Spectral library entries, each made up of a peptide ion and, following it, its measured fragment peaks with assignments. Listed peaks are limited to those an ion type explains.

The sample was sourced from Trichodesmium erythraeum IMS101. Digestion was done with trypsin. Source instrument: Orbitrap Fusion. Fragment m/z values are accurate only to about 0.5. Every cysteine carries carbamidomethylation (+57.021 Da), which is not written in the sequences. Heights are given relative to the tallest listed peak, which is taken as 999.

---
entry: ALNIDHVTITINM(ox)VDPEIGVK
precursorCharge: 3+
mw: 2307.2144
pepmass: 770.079
m_z: [147.10,157.07,185.10,299.09,303.15,416.19,417.24,642.33,643.26,664.24,665.21,735.33,757.32,763.30,834.35,846.29,856.36,857.36,864.37,865.39,959.36,960.34,977.47,978.45,1003.36,1060.52,1061.43,1078.43,1117.43]
y: [105,146,92,159,170,254,93,999,496,196,103,105,419,388,155,161,299,205,207,146,136,96,154,121,102,398,320,139,117]
ann: ["y1","a2","b2","b3","y3","y4","y4 13C","y6","y6 13C","b6","b6 13C","a7","y7","b7","b15++","b8-H2O","y8","y8 13C","b8","b8 13C","b9-H2O","b9-H2O 13C","b9","b9 13C","y9 or b18++","b10-H2O","b10-H2O 13C","b10","y10"]
Estimated confidence: secure

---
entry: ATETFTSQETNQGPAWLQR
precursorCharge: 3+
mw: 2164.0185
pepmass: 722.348
m_z: [173.01,175.04,284.06,403.11,416.12,602.20,673.33,738.27,770.33,771.34,827.35,828.36,1069.49]
y: [398,294,276,241,442,357,317,199,999,404,991,443,207]
ann: ["b2","y1","b3-H2O","b4","y3","y4","y5","b7","y6","y6 13C","y7","y7 13C","y9"]
Estimated confidence: secure

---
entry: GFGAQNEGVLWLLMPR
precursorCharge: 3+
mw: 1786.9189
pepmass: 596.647
m_z: [159.02,175.11,272.03,385.07,386.09,403.18,443.16,516.18,517.22,543.26,558.13,629.26,630.29,687.20,743.24,761.20,815.41,860.33]
y: [433,171,363,76,117,361,76,999,292,93,77,613,313,107,136,84,360,82]
ann: ["W immonium","y1","y2","y3-H2O","y3-NH3","y3","b5-H2O","y4","y4 13C","y9++","b6-NH3","y5","y5 13C","b7-NH3","b8-H2O","b8","y6","b9"]
Estimated confidence: secure

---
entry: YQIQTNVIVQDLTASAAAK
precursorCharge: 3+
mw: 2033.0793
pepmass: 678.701
m_z: [135.98,201.08,292.10,343.07,360.17,405.11,447.20,518.20,521.22,533.21,538.18,619.23,620.23,731.23,732.31,748.28,751.49,847.26,958.38,975.43,976.39,1074.55,1075.43]
y: [223,226,510,152,183,196,287,241,161,145,131,514,237,197,323,221,180,999,251,311,190,369,148]
ann: ["Y immonium","y2-NH3","b2","y4-NH3","y4","b3","y5","y6","b9-H2O++","b4","y11++","y7","y7 13C","b6-NH3","y8","b6","y15++","b7 or y9","y10-NH3","y10","y10 13C","y11","y11 13C"]
Estimated confidence: secure